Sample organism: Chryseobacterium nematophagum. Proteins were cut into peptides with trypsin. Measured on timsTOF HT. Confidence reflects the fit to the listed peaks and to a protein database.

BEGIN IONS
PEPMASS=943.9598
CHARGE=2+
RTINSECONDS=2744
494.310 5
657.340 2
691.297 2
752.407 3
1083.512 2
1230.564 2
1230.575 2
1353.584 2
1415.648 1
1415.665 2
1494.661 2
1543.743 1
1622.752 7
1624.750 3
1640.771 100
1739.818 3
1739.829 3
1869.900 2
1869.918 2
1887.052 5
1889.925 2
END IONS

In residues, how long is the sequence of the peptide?
It has 17 residues.

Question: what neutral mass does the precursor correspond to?
Mass (neutral) 1885.905 Da, computed as (m/z − 1.00728) × 2.

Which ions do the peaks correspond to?
m/z 494.310: y4
m/z 657.340: b6
m/z 752.407: y7
m/z 1083.512: y10
m/z 1230.575: y11
m/z 1415.648: y13
m/z 1543.743: y14
m/z 1622.752: y15-H2O
m/z 1640.771: y15
m/z 1739.829: y16

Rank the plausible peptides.
FVPQGQFTDDSGNPHIK
Assignment confidence: 0.99